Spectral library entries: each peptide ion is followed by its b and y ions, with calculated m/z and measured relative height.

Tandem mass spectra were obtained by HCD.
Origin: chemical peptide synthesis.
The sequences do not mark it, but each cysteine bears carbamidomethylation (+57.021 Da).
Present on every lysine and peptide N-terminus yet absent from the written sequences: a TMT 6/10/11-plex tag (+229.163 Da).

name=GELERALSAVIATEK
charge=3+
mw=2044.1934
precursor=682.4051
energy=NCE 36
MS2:
287.192  12 = b1
303.687  1 = y3^2
376.276  100 = y1
407.735  45 = b5^2
416.234  51 = b2
443.253  10 = b6^2
499.795  9 = b7^2
505.318  46 = y2
529.318  74 = b3
543.311  44 = b8^2
578.830  89 = b9^2
606.366  72 = y3
628.364  92 = b10^2
658.361  45 = b4
677.403  88 = y4
684.906  43 = b11^2

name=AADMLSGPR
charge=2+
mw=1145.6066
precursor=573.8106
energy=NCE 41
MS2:
175.119  16 = y1
272.172  9 = y2
301.207  19 = b1
329.193  10 = y3
372.244  10 = b2
388.192  1 = y7^2
416.225  9 = y4
487.271  100 = b3
529.309  5 = y5
618.312  64 = b4
660.350  69 = y6
731.396  26 = b5
775.377  8 = y7
818.428  14 = b6
846.414  12 = y8
875.449  11 = b7

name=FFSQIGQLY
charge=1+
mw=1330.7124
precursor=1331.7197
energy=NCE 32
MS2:
295.165  1 = y2
377.239  25 = b1
524.307  25 = b2
593.329  5 = y5
611.339  30 = b3
721.388  16 = y6
739.398  100 = b4
852.482  49 = b5
909.503  31 = b6
1037.562  54 = b7
1150.646  19 = b8

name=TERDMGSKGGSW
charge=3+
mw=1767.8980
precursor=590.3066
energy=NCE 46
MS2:
205.097  96 = y1
292.129  36 = y2
308.684  39 = b3^2
331.218  68 = b1
366.198  82 = b4^2
431.718  14 = b5^2
460.260  100 = b2
616.362  32 = b3
655.330  11 = y10^2
682.374  11 = b8^2
731.389  46 = b4
763.430  18 = y5
850.462  18 = y6
862.429  11 = b5
907.484  32 = y7
919.451  18 = b6
1006.482  75 = b7
1038.524  18 = y8
1153.551  14 = y9

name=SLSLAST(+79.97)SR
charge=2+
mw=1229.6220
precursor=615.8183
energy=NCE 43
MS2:
175.119  74 = y1
262.151  57 = y2
317.202  58 = b1
430.286  34 = b2
517.318  100 = b3
630.402  72 = b4
701.440  48 = b5
788.472  4 = b6